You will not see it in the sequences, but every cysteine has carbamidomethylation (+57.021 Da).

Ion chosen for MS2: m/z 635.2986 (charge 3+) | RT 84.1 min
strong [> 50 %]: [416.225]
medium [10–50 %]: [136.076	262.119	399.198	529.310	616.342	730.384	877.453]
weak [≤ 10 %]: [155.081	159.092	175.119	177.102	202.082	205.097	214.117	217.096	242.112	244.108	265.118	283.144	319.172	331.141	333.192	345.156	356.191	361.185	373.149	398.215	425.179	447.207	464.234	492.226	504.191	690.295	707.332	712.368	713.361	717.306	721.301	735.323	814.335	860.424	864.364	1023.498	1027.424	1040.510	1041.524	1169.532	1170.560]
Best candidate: FGGVMGWEYFNSLPGSR 0.99
Formula: C88H122N22O24S; Matched intensity: 93%; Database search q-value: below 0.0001; Protein match: GH18 domain-containing protein (SMACR_12618, A0A8S8ZSP3); Taxon: Sordaria macrospora
Ion assignments:
- 416.225: y4
- 730.384: y7
- 616.342: y6
- 136.076: Y immonium
- 877.453: y8
- 262.119: b3
- 399.198: y4-NH3
- 529.310: y5
- 333.192: a4
- 713.361: y7-NH3
- 159.092: W immonium
- 864.364: b8
- 319.172: y3
- 361.185: b4
- 860.424: y8-NH3
- 1040.510: y9
- 205.097: b2
- 175.119: y1
- 735.323: b7
- 244.108: b3-H2O
- 492.226: b5
- 373.149: internal GWE
- 1027.424: b9
- 1023.498: y9-NH3
- 464.234: a5
- 707.332: a7
- 398.215: y4-H2O
- 504.191: internal MGWE
- 712.368: y7-H2O
- 177.102: a2
- 242.112: internal PGS
- 202.082: internal NS
- 345.156: internal GGVM
- 214.117: internal GGV
- 425.179: internal YFN
- 155.081: internal PG

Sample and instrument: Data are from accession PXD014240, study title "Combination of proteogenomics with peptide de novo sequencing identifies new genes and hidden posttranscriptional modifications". Source organism: Sordaria macrospora. Recorded for this sample: strain: R19027 (wild type); genotype: wild type; genome: PRJNA391581; material: mycelium; time: 7 days; medium: BMM liquid medium; method: trypsin digestion, pH 8. The sample was digested using trypsin.